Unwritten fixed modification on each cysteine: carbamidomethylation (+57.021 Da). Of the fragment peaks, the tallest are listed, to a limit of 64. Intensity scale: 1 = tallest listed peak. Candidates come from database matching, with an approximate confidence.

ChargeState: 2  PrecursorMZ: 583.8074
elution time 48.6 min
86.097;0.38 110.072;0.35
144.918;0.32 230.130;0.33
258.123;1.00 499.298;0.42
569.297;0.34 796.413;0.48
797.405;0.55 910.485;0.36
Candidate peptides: {"AWIGENAIHR": "about even, 60%", "other": "about even, 40%"}
Ion assignments: 796.413 = y_7; 258.123 = b_2; 230.130 = a_2; 86.097 = L/I immonium; 110.072 = H immonium

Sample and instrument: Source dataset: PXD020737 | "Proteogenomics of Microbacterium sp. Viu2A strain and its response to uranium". Sample: Microbacterium sp. Conditions of this sample: strain: Viu2A. Digestion: trypsin. Instrument used: Q Exactive HF.